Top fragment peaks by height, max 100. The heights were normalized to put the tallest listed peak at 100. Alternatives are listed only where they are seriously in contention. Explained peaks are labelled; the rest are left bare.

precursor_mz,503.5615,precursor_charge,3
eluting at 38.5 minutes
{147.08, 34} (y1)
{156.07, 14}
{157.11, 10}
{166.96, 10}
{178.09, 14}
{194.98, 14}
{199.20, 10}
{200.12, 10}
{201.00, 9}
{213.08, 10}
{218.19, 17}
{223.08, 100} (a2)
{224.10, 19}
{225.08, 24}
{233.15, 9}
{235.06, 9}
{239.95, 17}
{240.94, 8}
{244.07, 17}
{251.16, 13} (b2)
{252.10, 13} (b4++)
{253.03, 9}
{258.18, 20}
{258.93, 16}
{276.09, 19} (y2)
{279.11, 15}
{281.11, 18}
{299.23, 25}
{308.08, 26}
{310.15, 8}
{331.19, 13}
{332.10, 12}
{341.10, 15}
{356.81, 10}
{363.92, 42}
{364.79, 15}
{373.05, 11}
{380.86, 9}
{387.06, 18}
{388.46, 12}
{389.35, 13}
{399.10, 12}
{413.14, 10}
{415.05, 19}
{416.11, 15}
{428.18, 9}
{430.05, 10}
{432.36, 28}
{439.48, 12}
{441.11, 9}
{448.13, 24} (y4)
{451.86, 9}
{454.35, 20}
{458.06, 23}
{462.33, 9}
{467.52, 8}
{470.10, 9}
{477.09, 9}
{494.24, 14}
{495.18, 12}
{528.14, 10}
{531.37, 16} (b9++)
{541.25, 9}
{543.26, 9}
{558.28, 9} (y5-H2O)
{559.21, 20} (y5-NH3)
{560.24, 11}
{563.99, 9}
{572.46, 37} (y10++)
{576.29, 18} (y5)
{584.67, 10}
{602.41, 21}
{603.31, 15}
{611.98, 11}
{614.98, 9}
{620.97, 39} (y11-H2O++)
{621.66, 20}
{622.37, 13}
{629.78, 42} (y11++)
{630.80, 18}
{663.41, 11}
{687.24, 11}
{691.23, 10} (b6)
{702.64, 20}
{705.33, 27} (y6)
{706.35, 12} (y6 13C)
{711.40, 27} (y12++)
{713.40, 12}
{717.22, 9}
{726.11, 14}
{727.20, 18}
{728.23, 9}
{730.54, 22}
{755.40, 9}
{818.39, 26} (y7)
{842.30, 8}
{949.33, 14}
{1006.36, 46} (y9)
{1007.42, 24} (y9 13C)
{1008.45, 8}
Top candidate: SYDHGMLEQTAEK (99%)
Chemical formula: C63H97N17O24S
Calculated monoisotopic mass: 1507.6613 Da
Bonds covered: 10 of 12
Protein match: Small ribosomal subunit protein uS10 (rpsJ, D6GQ73)
Organism: Filifactor alocis
Precursor neutral mass: 1507.663 Da
Order not shown by the fragments: G5-M6, T10-A11

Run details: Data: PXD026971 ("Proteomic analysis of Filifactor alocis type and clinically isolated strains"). Organism: Filifactor alocis. Recorded for this sample: material: cells; medium: fastidious anaerobe agar; time: 3 days; extract: tryptic digest (PreOmics iST). Proteins were proteolysed with trypsin. MS2 spectra: HCD, acquired on Orbitrap Fusion. Low-resolution MS/MS; allow 0.5 m/z on fragment masses.